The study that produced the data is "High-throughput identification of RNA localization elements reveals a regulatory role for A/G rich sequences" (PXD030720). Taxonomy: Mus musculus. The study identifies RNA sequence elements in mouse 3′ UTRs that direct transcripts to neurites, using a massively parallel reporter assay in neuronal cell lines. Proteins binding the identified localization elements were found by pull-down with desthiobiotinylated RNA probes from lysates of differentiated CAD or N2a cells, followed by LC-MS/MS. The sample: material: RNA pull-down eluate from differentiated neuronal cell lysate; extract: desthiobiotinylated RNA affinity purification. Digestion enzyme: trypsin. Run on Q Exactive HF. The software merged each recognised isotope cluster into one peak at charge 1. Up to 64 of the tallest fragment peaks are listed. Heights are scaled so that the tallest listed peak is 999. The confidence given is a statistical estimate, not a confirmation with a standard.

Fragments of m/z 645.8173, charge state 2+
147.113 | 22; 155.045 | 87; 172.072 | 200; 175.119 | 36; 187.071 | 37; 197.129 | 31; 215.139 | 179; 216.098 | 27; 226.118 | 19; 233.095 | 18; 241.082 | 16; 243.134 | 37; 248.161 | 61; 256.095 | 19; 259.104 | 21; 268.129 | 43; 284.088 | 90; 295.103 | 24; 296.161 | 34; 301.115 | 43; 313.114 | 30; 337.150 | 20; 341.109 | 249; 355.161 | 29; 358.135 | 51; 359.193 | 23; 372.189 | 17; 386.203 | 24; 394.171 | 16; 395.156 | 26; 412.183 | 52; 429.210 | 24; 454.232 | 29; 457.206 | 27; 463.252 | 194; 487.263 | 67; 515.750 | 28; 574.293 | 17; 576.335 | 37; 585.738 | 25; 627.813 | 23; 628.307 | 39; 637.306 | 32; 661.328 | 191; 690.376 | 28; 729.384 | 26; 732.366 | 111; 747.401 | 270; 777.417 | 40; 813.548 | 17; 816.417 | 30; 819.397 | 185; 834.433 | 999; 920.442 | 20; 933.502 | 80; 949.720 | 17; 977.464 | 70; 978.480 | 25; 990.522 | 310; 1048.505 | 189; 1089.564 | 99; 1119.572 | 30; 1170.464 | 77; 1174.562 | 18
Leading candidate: EIAGTSASSPAGSR
Probability correct: 99%
Modifications: none
Formula: C51H87N17O22
Calculated monoisotopic mass: 1289.6212 Da
Precursor mass error: -0.9 ppm
Share of listed intensity explained: 26%
Bond coverage: 9 of 13
Protein match: Ventral anterior homeobox 2 (Vax2, Q9WTP9)
Order taken from the database: E1-I2, P10-S13
Annotation:
y1 +R: 175.119
y5: 487.263
y6 +S: 574.293
y7 +S: 661.328
y8 +A: 732.366
y9 +S: 819.397
y10 +T: 920.442
y11 +G: 977.464
y12 +A: 1048.505
b2 +EI: 243.134
y12-H2O 2+: 515.750
b3-H2O: 296.161
b5-H2O: 454.232
a2: 215.139
parent-NH3 2+: 637.306
AGS internal: 216.098
PAG internal: 226.118